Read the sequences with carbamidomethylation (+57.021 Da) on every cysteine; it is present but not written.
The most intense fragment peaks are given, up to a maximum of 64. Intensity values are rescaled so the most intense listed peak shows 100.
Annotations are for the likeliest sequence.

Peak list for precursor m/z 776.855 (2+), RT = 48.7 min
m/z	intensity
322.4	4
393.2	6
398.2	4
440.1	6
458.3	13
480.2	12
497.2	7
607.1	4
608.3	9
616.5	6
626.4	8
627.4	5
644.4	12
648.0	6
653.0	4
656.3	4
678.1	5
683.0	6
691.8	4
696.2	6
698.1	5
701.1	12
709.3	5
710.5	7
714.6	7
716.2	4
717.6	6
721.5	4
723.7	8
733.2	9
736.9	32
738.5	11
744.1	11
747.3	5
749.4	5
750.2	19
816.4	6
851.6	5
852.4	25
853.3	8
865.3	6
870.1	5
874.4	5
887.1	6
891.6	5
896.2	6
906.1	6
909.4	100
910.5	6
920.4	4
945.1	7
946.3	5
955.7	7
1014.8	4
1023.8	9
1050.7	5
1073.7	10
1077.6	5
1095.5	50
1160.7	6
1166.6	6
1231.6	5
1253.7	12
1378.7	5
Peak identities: 393.2 (y3+ +AFR) | 480.2 (y4+ +S) | 608.3 (y5+ +Q) | 852.4 (y7+ +DE) | 909.4 (y8+ +G) | 1095.5 (y9+ +W) | 1166.6 (y10+ +A) | 1253.7 (y11+ +S) | 691.8 (y12++ +E) | 458.3 (b5+) | 644.4 (b6+ +W) | 701.1 (b7+ +G) | 816.4 (b8+ +D) | 1073.7 (b10+ +EQ) | 1231.6 (b12+ +SA) | 1378.7 (b13+ +F) | 1077.6 (y9-H2O+) | 440.1 (b5-H2O+) | 626.4 (b6-H2O+) | 853.3 (y7+ isotope) | 910.5 (y8+ isotope)
Candidate: AVESAWGDEQSAFR, probability 99%
Mods: none
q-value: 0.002
Stretches of unproven order: A1-V2

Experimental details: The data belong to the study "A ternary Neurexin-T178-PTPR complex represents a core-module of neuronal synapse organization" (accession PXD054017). Species listed for the study: Mus musculus and Rattus norvegicus. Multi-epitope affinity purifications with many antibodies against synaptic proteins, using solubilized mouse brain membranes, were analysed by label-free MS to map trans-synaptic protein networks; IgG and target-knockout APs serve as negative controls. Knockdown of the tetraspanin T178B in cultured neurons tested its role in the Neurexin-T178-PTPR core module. Recorded for this sample: material: brain membrane fraction; treatment: affinity purification with anti-XKR6; method: Orbitrap Elite, CID top10. The proteins had been digested by trypsin. MS2 resolution: low (0.5 m/z tolerance).